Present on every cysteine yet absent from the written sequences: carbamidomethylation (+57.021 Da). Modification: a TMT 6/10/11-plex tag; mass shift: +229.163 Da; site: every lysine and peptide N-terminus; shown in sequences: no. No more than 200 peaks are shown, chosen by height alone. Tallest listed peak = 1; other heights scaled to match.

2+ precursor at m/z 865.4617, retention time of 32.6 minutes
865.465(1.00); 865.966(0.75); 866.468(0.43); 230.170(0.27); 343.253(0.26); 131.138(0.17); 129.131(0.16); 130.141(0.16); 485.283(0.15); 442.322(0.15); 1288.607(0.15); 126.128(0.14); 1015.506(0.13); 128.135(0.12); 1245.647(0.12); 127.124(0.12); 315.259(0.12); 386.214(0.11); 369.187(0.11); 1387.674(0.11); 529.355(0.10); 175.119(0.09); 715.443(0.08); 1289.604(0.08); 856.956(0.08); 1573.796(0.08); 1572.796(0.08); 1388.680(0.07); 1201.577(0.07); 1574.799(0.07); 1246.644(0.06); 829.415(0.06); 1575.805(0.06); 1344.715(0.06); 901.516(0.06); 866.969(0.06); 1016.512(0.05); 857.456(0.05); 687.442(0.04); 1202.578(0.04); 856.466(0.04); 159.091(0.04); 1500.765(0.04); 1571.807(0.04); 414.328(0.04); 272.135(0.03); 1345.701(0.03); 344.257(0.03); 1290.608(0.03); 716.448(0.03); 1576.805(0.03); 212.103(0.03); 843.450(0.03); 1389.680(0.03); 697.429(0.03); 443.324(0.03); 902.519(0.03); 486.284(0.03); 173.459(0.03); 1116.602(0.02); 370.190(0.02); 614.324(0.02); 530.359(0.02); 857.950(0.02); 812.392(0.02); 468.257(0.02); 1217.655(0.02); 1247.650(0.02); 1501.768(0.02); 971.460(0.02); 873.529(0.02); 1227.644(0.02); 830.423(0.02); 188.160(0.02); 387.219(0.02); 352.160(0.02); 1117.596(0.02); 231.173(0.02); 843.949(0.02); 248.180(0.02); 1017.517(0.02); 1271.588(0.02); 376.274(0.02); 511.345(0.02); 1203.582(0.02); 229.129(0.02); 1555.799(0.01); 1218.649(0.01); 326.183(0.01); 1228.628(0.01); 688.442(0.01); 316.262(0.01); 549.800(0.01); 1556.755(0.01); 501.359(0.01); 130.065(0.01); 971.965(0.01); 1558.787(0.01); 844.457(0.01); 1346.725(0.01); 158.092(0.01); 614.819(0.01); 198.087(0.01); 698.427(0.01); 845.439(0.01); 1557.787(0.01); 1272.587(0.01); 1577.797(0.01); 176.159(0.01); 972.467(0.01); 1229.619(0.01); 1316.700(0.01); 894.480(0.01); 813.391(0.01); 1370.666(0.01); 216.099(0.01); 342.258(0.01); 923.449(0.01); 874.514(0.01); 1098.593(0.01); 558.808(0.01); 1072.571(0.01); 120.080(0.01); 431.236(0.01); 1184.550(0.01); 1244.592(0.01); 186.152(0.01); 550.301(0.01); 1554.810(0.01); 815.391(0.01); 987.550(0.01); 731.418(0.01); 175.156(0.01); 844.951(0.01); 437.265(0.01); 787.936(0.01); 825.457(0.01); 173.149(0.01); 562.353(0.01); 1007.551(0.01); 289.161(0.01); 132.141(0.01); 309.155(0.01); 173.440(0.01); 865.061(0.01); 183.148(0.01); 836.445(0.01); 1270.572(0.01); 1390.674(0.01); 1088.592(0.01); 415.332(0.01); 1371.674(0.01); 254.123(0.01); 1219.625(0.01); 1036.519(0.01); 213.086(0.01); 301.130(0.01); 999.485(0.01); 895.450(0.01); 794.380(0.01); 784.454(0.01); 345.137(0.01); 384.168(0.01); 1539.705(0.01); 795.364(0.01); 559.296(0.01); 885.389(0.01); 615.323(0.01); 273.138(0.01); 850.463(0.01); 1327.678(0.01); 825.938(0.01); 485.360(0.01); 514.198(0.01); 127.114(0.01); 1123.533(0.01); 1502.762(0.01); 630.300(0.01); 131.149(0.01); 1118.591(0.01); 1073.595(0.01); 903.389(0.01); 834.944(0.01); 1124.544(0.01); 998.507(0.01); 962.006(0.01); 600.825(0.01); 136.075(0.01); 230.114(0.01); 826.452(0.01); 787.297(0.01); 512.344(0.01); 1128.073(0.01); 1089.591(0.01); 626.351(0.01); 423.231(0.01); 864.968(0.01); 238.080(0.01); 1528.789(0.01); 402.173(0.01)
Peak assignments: 175.12 is y1 | 289.16 is y2 | 386.21 is y3 | 485.28 is y4 | 614.32 is y5 | 829.42 is y7 | 1201.58 is y9 | 1288.61 is y10 | 1387.67 is y11 | 343.25 is b1 | 442.32 is b2 | 529.36 is b3 | 901.52 is b5 | 1116.60 is b7 | 1245.65 is b8 | 1344.72 is b9 | 1555.80 is b11 | 158.09 is y1-NH3 | 272.14 is y2-NH3 | 369.19 is y3-NH3 | 468.26 is y4-NH3 | 812.39 is y7-NH3 | 1184.55 is y9-NH3 | 1271.59 is y10-NH3 | 511.35 is b3-H2O | 697.43 is b4-H2O | 1098.59 is b7-H2O | 1227.64 is b8-H2O | 1228.63 is b8-NH3 | 1327.68 is b9-NH3 | 315.26 is a1 | 414.33 is a2 | 501.36 is a3 | 1217.66 is a8 | 856.47 is prec-H2O^2 | 856.96 is prec-NH3^2 | 865.47 is prec^2 | 198.09 is int NT-H2O | 212.10 is int PN | 216.10 is int NT | 301.13 is int WN | 345.14 is int NTE | 159.09 is imm(W) | 230.17 is intact tag | 126.13 is tag reporter | 127.12 is tag reporter | 128.14 is tag reporter | 129.13 is tag reporter | 130.14 is tag reporter | 131.14 is tag reporter | 131.15 is tag reporter | 132.14 is tag reporter isotope | 231.17 is intact tag isotope | 273.14 is y2-NH3 isotope | 316.26 is a1 isotope | 344.26 is b1 isotope | 370.19 is y3-NH3 isotope | 387.22 is y3 isotope | 415.33 is a2 isotope | 443.32 is b2 isotope | 486.28 is y4 isotope | 512.34 is b3-H2O isotope | 530.36 is b3 isotope | 615.32 is y5 isotope | 698.43 is b4-H2O isotope | 813.39 is y7-NH3 isotope | 830.42 is y7 isotope | 857.46 is prec-NH3^2 isotope | 857.95 is prec-NH3^2 2nd isotope | 865.97 is prec^2 isotope | 866.47 is prec^2 2nd isotope | 866.97 is prec^2 3rd isotope | 902.52 is b5 isotope | 1117.60 is b7 isotope | 1118.59 is b7 2nd isotope | 1202.58 is y9 isotope | 1203.58 is y9 2nd isotope | 1218.65 is a8 isotope | 1246.64 is b8 isotope | 1247.65 is b8 2nd isotope | 1272.59 is y10-NH3 isotope | 1289.60 is y10 isotope | 1290.61 is y10 2nd isotope | 1388.68 is y11 isotope | 1389.68 is y11 2nd isotope | 1390.67 is y11 3rd isotope
Interpretation: LVSWWNTEVPNR [high, 99%]
Modified residues: only the fixed ones | Chemical formula: C77[13C]4H121N20[15N]O21 | Calculated monoisotopic mass: 1728.9150 Da | Precursor error: -3.6 ppm | Bond coverage: 9 of 11 | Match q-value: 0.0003 | Neutral mass: 1728.909 Da

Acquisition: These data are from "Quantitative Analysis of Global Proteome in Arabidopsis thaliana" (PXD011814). The sample material stems from Arabidopsis thaliana. Sample conditions: material: seedling. Digest: trypsin. How were the spectra acquired? On Q Exactive, using HCD.